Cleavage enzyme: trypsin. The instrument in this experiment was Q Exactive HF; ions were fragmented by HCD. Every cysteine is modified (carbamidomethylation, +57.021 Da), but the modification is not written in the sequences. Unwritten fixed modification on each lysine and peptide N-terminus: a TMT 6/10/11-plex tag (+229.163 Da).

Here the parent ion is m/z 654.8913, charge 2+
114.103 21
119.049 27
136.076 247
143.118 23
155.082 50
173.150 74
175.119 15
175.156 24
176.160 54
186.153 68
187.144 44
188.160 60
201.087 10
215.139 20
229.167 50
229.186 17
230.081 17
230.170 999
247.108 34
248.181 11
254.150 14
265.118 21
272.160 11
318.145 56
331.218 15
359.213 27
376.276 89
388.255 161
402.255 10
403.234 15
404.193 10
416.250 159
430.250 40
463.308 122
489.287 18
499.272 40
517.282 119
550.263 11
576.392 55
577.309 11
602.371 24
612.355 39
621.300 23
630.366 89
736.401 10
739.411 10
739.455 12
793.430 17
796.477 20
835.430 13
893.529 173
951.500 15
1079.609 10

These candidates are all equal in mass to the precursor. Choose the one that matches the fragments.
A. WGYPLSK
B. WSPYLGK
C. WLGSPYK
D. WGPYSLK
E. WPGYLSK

E, WPGYLSK.

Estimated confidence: firm, 99%
Peak labels:
y(1): 376.276
y(2): 463.308
y(3): 576.392
y(4): 739.455
y(5): 796.477
y(6): 893.529
b(1): 416.250
a(1): 388.255
int. PGY: 318.145
Imm-Y: 136.076
cleaved tag: 230.170